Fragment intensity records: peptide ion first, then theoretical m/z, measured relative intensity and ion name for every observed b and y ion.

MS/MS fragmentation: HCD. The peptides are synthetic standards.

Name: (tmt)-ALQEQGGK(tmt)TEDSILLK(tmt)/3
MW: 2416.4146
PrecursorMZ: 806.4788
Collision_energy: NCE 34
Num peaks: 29
301.207 33 b1
376.276 56 y1
414.291 23 b2
489.360 29 y2
542.350 17 b3
602.444 27 y3
635.880 15 b8²⁺
671.393 13 b4
686.403 7 b9²⁺
715.528 7 y4
750.925 18 b10²⁺
752.971 5 y9²⁺
781.482 7 y10²⁺
799.451 13 b5
802.560 53 y5
808.438 100 b11²⁺
809.993 18 y11²⁺
851.954 19 b12²⁺
874.022 14 y12²⁺
908.496 20 b13²⁺
913.494 3 b7
917.587 7 y6
938.543 11 y13²⁺
965.038 21 b14²⁺
1002.573 15 y14²⁺
1021.580 10 b15²⁺
1046.630 6 y7
1059.115 15 y15²⁺
1147.677 5 y8

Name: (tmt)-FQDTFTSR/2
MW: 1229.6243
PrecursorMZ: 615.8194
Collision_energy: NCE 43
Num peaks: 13
175.119 85 y1
262.151 20 y2
363.199 10 y3
377.239 41 b1
505.297 29 b2
510.267 10 y4
611.315 69 y5
620.324 100 b3
721.372 37 b4
726.342 6 y6
854.400 6 y7
868.440 9 b5
969.488 2 b6

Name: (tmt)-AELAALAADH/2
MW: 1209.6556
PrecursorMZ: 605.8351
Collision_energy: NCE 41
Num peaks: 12
156.077 100 y1
271.104 29 y2
301.207 10 b1
342.141 8 y3
413.178 4 y4
430.250 24 b2
543.334 19 b3
614.371 32 b4
685.408 40 b5
798.492 11 b6
869.529 4 b7
1055.593 2 b9

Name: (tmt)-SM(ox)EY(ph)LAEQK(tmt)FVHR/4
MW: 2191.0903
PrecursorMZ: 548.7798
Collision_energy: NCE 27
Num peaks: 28
156.593 3 y2²⁺
175.119 8 y1
206.127 1 y3²⁺
279.661 3 y4²⁺
312.178 13 y2
317.202 3 b1
348.549 5 y6³⁺
391.563 9 y7³⁺
411.246 7 y3
415.242 16 y8³⁺
452.936 10 y9³⁺
458.290 22 y5²⁺
464.238 11 b2
522.319 46 y6²⁺
533.946 4 y10³⁺
558.315 12 y4
576.961 2 y11³⁺
586.841 76 y7²⁺
593.280 39 b3
622.359 100 y8²⁺
673.333 2 b12³⁺
678.901 39 y9²⁺
800.416 5 y10²⁺
817.899 2 b9²⁺
836.310 22 b4
891.433 1 b10²⁺
949.394 9 b5
1020.431 4 b6

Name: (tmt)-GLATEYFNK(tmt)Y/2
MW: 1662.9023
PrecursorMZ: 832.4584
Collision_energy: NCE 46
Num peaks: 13
287.192 100 b1
400.276 82 b2
471.313 65 b3
539.339 15 y2
572.361 44 b4
653.382 10 y3
701.403 57 b5
800.450 8 y4
864.466 16 b6
963.514 2 y5
1011.535 3 b7
1092.556 1 y6
1125.578 3 b8

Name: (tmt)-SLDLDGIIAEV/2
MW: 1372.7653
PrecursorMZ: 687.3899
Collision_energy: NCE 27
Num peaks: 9
247.129 7 y2
318.166 11 y3
431.250 5 y4
773.424 4 b5
830.446 47 b6
943.530 100 b7
1056.614 33 b8
1127.651 20 b9
1256.694 4 b10

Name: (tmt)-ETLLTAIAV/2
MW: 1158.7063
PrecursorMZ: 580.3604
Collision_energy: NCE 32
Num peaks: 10
118.086 8 y1
189.123 26 y2
302.207 2 y3
460.260 3 b2
573.345 20 b3
686.429 21 b4
787.476 28 b5
858.513 100 b6
971.597 13 b7
1042.635 3 b8

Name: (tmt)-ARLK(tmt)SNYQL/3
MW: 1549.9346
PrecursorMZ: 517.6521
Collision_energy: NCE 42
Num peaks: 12
132.102 85 y1
229.158 50 b2²⁺
260.160 23 y2
301.207 31 b1
457.308 19 b2
507.845 31 b5²⁺
564.866 100 b6²⁺
570.393 23 b3
625.875 4 y8²⁺
646.398 54 b7²⁺
710.427 8 b8²⁺
981.557 4 y6

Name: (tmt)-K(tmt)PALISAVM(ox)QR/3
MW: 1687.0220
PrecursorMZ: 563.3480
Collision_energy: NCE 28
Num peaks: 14
175.119 12 y1
294.218 100 b1²⁺
378.263 38 b3²⁺
434.805 62 b4²⁺
491.347 75 b5²⁺
534.863 25 b6²⁺
551.308 12 y10²⁺
570.381 50 b7²⁺
587.428 25 b1
619.915 38 b8²⁺
693.433 12 b9²⁺
707.350 25 y6
820.435 12 y7
1101.609 12 y10

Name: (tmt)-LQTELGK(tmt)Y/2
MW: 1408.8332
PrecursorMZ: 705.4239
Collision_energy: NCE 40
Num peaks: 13
343.254 100 b1
471.313 30 b2
539.339 13 y2
572.361 24 b3
596.361 32 y3
614.887 21 b7²⁺
701.403 40 b4
709.445 29 y4
814.487 22 b5
838.487 13 y5
871.509 14 b6
939.535 28 y6
1067.593 30 y7

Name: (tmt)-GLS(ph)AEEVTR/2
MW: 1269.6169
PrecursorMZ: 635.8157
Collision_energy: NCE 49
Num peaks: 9
175.119 100 y1
276.167 19 y2
287.192 56 b1
375.235 30 y3
400.276 25 b2
504.278 22 y4
633.320 3 y5
704.357 6 y6
767.354 1 b5

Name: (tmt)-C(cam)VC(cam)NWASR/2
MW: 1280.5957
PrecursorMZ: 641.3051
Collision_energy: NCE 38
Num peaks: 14
175.119 100 y1
262.151 18 y2
333.188 15 y3
390.201 73 b1
489.269 44 b2
519.267 18 y4
633.310 19 y5
649.300 34 b3
763.343 84 b4
793.341 19 y6
892.409 29 y7
949.422 21 b5
1020.459 16 b6
1107.491 12 b7